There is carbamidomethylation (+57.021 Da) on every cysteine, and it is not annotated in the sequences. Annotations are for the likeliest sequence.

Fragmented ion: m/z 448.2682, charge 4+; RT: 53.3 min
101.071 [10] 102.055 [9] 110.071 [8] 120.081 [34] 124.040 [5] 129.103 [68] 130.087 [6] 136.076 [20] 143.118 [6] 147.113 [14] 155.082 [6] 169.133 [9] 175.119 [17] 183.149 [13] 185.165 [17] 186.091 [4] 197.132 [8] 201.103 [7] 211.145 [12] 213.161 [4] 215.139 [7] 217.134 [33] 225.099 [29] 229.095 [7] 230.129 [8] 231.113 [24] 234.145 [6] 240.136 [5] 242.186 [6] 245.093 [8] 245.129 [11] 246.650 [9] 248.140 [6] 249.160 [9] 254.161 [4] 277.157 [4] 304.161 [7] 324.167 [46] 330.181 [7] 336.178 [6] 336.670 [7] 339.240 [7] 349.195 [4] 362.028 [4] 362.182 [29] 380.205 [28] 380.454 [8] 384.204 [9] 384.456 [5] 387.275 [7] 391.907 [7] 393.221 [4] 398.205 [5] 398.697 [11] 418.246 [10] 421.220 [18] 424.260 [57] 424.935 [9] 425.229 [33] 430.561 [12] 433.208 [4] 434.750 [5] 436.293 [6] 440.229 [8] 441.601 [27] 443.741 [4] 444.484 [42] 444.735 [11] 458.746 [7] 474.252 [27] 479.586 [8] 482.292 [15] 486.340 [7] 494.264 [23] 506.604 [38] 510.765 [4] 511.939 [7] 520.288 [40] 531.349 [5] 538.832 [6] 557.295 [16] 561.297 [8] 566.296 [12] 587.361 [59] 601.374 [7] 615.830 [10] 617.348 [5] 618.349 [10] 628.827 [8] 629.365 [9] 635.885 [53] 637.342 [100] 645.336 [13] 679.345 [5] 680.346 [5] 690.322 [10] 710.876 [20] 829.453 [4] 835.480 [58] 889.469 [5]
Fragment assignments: {"y1": 175.119, "y3": 387.275, "y4": 486.340, "y5": 601.374, "y7": 835.480, "y7²⁺": 418.246, "y8²⁺": 482.292, "y9²⁺": 538.832, "y10²⁺": 587.361, "y10³⁺": 391.907, "y11²⁺": 635.885, "y11³⁺": 424.260, "b2": 225.099, "b3": 324.167, "b4": 421.220, "b5": 520.288, "b6": 617.348, "PLK internal": 339.240, "PPLK internal": 436.293, "imm(H)": 110.071}
Call: SHVPVPPLKPHDVLVR
Confidence in the match: high, 99%
Molecular formula: C83H136N24O20; Theoretical neutral mass: 1789.0363 Da; Precursor error: +4.1 ppm; Matched intensity: 31%; Cleavages seen: 12 of 15; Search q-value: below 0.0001; Measured neutral mass: 1789.044 Da; Order taken from the database: S1-H2, P10-H11, L14-V15

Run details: Conditions of this sample: material: tempeh; extract: SDS lysate, S-Trap tryptic peptides. Digestion of the proteins employed trypsin. Instrument: Orbitrap Exploris 480, HCD.